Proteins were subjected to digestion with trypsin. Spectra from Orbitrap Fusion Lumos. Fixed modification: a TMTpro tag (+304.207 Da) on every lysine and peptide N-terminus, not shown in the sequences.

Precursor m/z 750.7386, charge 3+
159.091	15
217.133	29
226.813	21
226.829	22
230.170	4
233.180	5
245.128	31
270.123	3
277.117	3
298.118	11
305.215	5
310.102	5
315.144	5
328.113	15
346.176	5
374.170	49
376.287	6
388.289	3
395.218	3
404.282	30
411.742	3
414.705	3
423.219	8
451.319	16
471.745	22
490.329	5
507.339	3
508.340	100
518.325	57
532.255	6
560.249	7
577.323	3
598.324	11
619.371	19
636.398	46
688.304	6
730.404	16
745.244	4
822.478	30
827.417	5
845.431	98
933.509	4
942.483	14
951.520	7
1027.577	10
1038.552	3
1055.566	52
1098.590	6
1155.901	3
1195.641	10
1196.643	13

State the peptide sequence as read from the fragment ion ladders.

The precursor m/z of 750.7386 at charge 3+ translates to a neutral mass of 2249.194 Da.

Starting from water plus a proton (19.018), the y series reads from the C-terminus:
y1 451.319: +432.301 = K(+304.21)
y2 508.340: +57.021 = G
y3 636.398: +128.058 = Q
y4 822.478: +186.080 = W
y5 951.520: +129.042 = E
y6 1098.590: +147.070 = F
y7 1195.641: +97.051 = P
MH+ minus the last y ion: 1054.56 = residues left unassigned

b series from the N-terminal end, starting value H+ (1.007):
b1 404.282: +403.275 = V with the terminal +304.21
b2 518.325: +114.043 = N
b4 730.404: +212.079 = a gap that could be D + P
b5 845.431: +115.027 = D
b6 942.483: +97.052 = P
b7 1055.566: +113.083 = L/I

Putting the steps together: VN<212.079>DPLPFEWQGK. This is not a full sequence. Each L may be isoleucine.

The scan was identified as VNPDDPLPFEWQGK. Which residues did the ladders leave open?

212.079 = PD (calculated 212.080)
The whole peptide comes to 2249.198 Da, against 2249.194 measured.

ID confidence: very strong, 99%
Labelled peaks: {"159.09": "imm W", "217.13": "int PF-CO", "245.13": "int PF", "277.12": "int FE", "305.22": "tag ion", "315.14": "int WQ", "328.11": "int PDD", "374.17": "int PFE", "376.29": "a1", "404.28": "b1", "411.74": "y4++", "423.22": "int DPLP", "451.32": "y1", "490.33": "a2", "508.34": "y2", "518.33": "b2", "560.25": "int PFEW", "598.32": "y7++", "619.37": "y3-NH3", "636.40": "y3", "688.30": "int PFEWQ", "730.40": "b4", "822.48": "y4", "827.42": "b5-H2O", "845.43": "b5", "933.51": "y5-H2O", "942.48": "b6", "951.52": "y5", "1027.58": "a7", "1055.57": "b7", "1098.59": "y6", "1195.64": "y7", "1196.64": "y7 isotope"}